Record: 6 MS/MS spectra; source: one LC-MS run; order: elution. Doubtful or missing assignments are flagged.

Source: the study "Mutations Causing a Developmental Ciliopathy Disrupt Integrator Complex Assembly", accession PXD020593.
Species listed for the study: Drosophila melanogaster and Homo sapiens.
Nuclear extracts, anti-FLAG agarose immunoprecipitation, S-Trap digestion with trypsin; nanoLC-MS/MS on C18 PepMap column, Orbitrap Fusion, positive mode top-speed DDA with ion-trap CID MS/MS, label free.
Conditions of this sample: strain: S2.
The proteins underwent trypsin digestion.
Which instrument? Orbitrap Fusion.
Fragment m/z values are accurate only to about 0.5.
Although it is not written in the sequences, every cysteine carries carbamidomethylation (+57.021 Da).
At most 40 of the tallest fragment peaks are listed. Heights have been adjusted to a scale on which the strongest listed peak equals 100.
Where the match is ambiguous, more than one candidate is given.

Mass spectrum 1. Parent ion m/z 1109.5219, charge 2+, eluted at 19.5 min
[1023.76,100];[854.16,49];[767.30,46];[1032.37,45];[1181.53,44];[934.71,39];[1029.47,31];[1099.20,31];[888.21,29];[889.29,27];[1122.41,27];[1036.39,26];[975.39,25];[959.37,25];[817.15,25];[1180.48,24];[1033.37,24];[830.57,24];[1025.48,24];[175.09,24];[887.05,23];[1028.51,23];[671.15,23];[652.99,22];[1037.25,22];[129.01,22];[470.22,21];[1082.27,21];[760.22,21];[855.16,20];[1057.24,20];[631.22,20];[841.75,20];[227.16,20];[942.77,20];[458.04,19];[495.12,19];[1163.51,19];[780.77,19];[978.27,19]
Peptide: LLSGSASNSGSASASSSPFYQGR
Conf.: 0.90
Error: -0.3 ppm
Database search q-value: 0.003
Source protein: Nuclear pore complex protein Nup153 (Nup153, Q9VXE6)
Annotation:
[1023.76,100] ?;[854.16,49] y7;[767.30,46] y6;[1032.37,45] b12;[1181.53,44] ?;[934.71,39] ?;[1029.47,31] ?;[1099.20,31] y10;[888.21,29] ?;[889.29,27] ?;[1122.41,27] ?;[1036.39,26] ?;[975.39,25] ?;[959.37,25] ?;[817.15,25] b9;[1180.48,24] ?;[1033.37,24] b12 isotope;[830.57,24] ?;[1025.48,24] ?;[175.09,24] y1;[887.05,23] ?;[1028.51,23] y9;[671.15,23] ?;[652.99,22] ?;[1037.25,22] ?;[129.01,22] ?;[470.22,21] ?;[1082.27,21] ?;[760.22,21] ?;[855.16,20] y7 isotope;[1057.24,20] ?;[631.22,20] ?;[841.75,20] ?;[227.16,20] b2;[942.77,20] ?;[458.04,19] b5;[495.12,19] ?;[1163.51,19] ?;[780.77,19] ?;[978.27,19] ?

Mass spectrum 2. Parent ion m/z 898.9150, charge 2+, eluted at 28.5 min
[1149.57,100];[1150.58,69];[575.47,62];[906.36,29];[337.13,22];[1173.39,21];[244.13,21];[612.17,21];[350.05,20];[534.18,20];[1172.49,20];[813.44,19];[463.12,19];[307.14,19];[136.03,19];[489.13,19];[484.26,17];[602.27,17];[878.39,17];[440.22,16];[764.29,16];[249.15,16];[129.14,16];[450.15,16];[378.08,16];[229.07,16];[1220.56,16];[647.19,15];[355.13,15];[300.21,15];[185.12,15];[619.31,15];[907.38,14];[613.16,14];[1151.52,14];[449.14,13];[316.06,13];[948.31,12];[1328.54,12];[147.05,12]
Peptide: IDEACEMAIELNNFK
Conf.: 0.55
Next best: another sequence or form (0.45)
Annotation:
[1149.57,100] ?;[1150.58,69] ?;[575.47,62] ?;[906.36,29] ?;[337.13,22] ?;[1173.39,21] ?;[244.13,21] ?;[612.17,21] ?;[350.05,20] ?;[534.18,20] ?;[1172.49,20] ?;[813.44,19] ?;[463.12,19] ?;[307.14,19] ?;[136.03,19] ?;[489.13,19] ?;[484.26,17] ?;[602.27,17] ?;[878.39,17] ?;[440.22,16] ?;[764.29,16] y6;[249.15,16] ?;[129.14,16] y1-H2O;[450.15,16] ?;[378.08,16] ?;[229.07,16] b2;[1220.56,16] ?;[647.19,15] ?;[355.13,15] ?;[300.21,15] ?;[185.12,15] ?;[619.31,15] ?;[907.38,14] ?;[613.16,14] ?;[1151.52,14] ?;[449.14,13] ?;[316.06,13] ?;[948.31,12] y8;[1328.54,12] ?;[147.05,12] y1

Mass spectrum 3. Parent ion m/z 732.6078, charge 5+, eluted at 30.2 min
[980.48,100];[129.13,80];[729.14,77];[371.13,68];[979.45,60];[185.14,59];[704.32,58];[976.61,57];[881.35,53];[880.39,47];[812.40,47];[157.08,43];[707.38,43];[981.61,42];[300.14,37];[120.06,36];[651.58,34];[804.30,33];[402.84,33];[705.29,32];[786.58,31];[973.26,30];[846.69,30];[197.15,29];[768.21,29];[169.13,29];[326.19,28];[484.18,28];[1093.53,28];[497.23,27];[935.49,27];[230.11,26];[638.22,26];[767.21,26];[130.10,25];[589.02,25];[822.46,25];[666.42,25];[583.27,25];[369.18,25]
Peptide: no confident match

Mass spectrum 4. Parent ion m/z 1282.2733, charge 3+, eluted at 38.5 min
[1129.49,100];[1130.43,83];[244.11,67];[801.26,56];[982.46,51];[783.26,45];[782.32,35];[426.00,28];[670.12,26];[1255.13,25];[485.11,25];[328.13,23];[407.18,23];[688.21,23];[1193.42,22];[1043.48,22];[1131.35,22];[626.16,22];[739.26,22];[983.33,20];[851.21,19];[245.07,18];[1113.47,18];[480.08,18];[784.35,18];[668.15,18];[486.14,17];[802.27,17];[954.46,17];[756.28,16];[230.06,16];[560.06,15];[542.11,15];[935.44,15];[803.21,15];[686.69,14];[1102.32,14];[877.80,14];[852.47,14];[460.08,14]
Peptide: no confident match

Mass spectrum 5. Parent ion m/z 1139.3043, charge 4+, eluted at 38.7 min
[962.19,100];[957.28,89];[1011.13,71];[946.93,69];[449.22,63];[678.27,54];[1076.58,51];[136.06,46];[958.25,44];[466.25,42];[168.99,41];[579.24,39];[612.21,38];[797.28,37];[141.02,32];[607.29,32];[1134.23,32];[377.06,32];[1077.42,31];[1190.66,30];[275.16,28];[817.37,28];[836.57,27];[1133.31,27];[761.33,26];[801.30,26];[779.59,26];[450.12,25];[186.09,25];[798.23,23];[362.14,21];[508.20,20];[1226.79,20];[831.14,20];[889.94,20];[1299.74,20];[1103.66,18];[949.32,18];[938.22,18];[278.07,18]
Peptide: unidentified

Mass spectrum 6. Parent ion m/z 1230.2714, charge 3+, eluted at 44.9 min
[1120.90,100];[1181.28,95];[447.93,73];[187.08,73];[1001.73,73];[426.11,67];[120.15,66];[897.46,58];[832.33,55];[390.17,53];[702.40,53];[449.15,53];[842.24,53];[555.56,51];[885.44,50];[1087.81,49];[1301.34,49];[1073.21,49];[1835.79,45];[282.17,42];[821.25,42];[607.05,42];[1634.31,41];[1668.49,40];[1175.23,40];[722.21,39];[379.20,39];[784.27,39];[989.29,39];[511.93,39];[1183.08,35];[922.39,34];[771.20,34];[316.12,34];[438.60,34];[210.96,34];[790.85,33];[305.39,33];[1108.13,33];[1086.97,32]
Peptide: not identified